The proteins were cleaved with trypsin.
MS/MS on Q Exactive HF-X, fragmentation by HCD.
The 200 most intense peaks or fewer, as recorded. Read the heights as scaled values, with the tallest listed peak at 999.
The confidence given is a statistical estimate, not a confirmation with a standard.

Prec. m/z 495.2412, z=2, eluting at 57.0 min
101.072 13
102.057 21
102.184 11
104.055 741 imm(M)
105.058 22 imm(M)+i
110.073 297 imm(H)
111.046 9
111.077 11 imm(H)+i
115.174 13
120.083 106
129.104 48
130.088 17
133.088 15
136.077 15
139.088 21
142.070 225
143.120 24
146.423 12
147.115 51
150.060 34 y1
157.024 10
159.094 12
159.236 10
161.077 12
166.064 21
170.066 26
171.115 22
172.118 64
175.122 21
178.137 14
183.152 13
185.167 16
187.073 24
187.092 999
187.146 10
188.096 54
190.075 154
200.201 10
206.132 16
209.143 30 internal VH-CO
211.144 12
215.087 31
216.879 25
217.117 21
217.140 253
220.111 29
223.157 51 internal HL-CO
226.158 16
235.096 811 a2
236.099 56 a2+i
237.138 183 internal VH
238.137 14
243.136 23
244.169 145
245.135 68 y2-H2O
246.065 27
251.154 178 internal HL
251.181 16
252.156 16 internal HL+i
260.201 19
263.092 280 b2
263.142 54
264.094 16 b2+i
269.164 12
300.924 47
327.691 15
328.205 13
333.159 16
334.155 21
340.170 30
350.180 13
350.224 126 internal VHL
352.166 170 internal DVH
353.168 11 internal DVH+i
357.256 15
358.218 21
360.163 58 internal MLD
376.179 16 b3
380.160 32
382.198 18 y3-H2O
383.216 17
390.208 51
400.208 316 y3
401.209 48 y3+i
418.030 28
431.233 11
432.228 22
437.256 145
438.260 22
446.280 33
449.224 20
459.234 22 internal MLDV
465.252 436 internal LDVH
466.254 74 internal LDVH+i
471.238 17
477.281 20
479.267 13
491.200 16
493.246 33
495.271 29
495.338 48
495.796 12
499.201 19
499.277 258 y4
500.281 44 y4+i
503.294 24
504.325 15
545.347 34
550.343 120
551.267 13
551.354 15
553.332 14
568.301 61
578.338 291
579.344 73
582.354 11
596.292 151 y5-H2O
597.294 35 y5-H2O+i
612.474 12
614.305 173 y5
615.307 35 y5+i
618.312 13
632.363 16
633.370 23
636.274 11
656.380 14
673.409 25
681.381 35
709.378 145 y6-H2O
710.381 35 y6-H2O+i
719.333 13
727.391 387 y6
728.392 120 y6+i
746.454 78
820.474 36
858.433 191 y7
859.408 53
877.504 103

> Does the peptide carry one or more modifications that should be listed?
No modifications to list.

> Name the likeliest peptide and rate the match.
- MMLDVHLM	confident, 99%